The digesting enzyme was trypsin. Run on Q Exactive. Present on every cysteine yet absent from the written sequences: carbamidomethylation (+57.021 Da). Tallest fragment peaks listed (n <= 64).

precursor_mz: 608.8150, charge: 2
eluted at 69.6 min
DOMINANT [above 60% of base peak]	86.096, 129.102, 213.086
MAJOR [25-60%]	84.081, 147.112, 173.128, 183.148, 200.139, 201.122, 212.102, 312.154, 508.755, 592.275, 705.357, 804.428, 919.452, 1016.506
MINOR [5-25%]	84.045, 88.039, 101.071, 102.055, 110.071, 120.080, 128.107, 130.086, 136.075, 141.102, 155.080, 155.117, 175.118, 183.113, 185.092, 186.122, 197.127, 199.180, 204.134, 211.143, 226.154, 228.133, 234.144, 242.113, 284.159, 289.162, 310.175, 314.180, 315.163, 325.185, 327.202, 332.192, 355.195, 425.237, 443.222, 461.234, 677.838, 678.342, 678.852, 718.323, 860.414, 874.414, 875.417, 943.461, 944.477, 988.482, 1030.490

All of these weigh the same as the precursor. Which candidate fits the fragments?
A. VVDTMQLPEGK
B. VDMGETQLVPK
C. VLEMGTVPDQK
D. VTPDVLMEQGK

The peptide is VTPDVLMEQGK (D). Series b and y, matched ions: 2 for A, 2 for B, 2 for C and 11 for D.

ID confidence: 99%
Peak labels: y1 at 147.112 | y2 at 204.134 | y3 at 332.192 | y4 at 461.234 | y5 at 592.275 | y6 at 705.357 | y7 at 804.428 | y8 at 919.452 | y9 at 1016.506 | y9 2+ at 508.755 | b2 at 201.122 | y1-H2O at 129.102 | y1-NH3 at 130.086 | y2-H2O at 186.122 | y3-H2O at 314.180 | y3-NH3 at 315.163 | y4-H2O at 443.222 | b2-H2O at 183.113 | a2 at 173.128 | internal-PDV at 312.154 | internal-PDVL at 425.237 | E-H2O immonium at 84.045 | K-NH3 immonium at 84.081 | L/I immonium at 86.096 | D immonium at 88.039 | Q immonium at 101.071 | E immonium at 102.055